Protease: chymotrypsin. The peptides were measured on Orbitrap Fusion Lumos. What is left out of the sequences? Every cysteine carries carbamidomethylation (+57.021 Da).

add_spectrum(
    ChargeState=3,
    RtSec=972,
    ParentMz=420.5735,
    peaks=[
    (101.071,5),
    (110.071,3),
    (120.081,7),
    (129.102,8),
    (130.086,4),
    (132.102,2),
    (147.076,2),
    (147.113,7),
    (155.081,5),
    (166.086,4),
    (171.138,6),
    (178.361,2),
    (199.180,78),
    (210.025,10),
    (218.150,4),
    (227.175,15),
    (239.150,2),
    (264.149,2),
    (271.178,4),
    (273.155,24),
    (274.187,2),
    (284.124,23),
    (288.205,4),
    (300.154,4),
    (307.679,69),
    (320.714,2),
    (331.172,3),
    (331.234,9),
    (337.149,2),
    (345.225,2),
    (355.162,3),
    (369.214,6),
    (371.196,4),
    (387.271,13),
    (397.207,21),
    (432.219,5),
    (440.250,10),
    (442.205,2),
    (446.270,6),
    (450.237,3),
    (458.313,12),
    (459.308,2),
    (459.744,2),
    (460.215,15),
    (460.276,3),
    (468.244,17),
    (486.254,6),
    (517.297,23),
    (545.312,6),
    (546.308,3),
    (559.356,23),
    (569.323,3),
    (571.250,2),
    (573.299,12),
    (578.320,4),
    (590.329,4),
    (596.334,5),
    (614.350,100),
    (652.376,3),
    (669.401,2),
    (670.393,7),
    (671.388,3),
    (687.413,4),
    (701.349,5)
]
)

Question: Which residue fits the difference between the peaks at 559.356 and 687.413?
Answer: Here the gap is 128.057, a match for glutamine (Q) with its residue mass of 128.059.

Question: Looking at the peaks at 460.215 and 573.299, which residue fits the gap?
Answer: The spacing comes out at 113.084. That corresponds to leucine or isoleucine (L/I), residue mass 113.084.

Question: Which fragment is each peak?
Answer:
* 559.356 = y5
* 460.215 = b4
* 387.271 = y3
* 458.313 = y4
* 573.299 = b5
* 670.393 = y6-NH3
* 432.219 = a4
* 101.071 = imm Q
* 701.349 = b6
* 288.205 = y2
* 271.178 = y2-NH3
* 687.413 = y6
* 331.172 = b3
* 442.205 = b4-H2O
* 132.102 = y1
* 669.401 = y6-H2O
* 147.076 = a2

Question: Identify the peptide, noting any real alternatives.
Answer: SSREIQTAVRL
Estimated confidence: secure, 99%
Other contenders: -

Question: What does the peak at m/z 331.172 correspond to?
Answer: m/z 331.172 corresponds to b3, i.e. the first 3 residues (SSR), charge 1+.